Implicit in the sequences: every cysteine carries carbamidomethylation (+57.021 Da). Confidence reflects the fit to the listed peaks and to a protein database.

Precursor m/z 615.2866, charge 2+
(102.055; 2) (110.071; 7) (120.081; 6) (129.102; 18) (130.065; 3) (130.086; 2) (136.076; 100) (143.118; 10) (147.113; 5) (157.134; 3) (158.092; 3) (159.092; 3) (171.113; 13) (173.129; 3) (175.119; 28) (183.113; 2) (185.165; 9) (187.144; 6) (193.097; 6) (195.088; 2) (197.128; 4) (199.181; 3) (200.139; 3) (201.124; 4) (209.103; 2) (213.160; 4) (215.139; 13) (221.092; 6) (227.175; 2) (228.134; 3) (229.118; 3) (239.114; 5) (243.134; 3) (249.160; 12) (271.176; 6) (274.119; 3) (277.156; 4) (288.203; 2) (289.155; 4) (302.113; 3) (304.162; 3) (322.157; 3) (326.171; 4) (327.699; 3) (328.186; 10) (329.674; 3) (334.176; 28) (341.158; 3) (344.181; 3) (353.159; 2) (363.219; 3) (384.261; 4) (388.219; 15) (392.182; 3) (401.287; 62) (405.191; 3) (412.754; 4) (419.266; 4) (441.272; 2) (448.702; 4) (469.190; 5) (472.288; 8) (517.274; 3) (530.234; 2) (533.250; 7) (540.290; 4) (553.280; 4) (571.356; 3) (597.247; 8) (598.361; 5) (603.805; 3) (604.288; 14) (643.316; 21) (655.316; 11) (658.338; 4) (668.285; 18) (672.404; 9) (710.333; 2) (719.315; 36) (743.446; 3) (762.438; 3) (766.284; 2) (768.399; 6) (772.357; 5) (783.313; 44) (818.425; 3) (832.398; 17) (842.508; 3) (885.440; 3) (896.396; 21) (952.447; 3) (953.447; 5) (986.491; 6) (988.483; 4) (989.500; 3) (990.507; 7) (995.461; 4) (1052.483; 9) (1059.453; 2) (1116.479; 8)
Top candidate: LGYLDAQM[+15.9949]M[+15.9949]R
Chance of being right: 0.99
Molecular formula: C51H84N14O17S2; Monoisotopic mass: 1228.5580 Da; Explained intensity: 48%; Observed mass: 1228.559 Da
Ion assignments: y1 175.119 | y2 322.157 | y3 469.190 | y4 597.247 | y5 668.285 | y6 783.313 | y7 896.396 | y7 2+ 448.702 | y8 1059.453 | y8 2+ 530.234 | y9 1116.479 | b2 171.113 | b3 334.176 | y1-NH3 158.092 | y3-CH4SO 405.191 | y4-CH4SO 533.250 | y5-CH4SO 604.288 | y6-CH4SO 719.315 | y6-NH3 766.284 | y7-CH4SO 832.398 | y8-CH4SO 995.461 | y9-CH4SO 1052.483 | a2 143.118 | internal-YLD 392.182 | imm Y 136.076

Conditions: The peptides come from proteins digested with trypsin. Which instrument and fragmentation? Orbitrap Exploris 480 and HCD.